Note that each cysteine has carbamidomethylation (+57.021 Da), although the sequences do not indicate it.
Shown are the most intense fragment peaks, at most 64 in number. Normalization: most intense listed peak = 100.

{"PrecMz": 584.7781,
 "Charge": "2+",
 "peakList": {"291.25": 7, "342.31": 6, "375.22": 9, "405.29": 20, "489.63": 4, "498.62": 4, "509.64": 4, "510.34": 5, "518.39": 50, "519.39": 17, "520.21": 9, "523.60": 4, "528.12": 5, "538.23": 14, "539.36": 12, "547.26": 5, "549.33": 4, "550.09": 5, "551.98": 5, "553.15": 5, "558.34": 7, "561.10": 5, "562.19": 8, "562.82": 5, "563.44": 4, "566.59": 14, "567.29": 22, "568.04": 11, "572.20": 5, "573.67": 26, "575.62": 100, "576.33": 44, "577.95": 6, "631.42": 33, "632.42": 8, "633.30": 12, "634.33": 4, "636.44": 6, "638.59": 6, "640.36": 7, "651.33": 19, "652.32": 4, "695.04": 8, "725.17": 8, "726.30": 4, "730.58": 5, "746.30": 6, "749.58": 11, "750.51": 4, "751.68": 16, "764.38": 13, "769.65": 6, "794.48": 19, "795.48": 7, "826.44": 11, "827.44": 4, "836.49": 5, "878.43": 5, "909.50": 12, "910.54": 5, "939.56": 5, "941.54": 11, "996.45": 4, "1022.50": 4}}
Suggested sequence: DGSDYILNGSK, 99%
Modifications: none
Share of listed intensity explained: 51%
Measured neutral mass: 1167.542 Da
Residues whose order the peaks leave open: D1-G2, G9-S10
What each peak is: {"y3": 291.25, "y4": 405.29, "y5": 518.39, "y6": 631.42, "y7": 794.48, "y8": 909.50, "y9": 996.45, "b4": 375.22, "b5": 538.23, "b6": 651.33, "b7": 764.38, "b8": 878.43, "b10": 1022.50, "b6-H2O": 633.30, "b7-H2O": 746.30, "precursor-H2O²⁺": 575.62, "y5 isotope": 519.39, "y6 isotope": 632.42, "b6-H2O isotope": 634.33, "b6 isotope": 652.32, "y7 isotope": 795.48, "y8 isotope": 910.54}

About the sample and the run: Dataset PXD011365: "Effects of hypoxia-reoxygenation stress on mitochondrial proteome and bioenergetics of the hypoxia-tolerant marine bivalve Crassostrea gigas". Organism of origin: Magallana gigas. Conditions of this sample: material: gill mitochondria; extract: phosphoprotein-enriched mitochondrial proteins. Protease used: trypsin. Expect fragment mass errors of up to 0.5 m/z.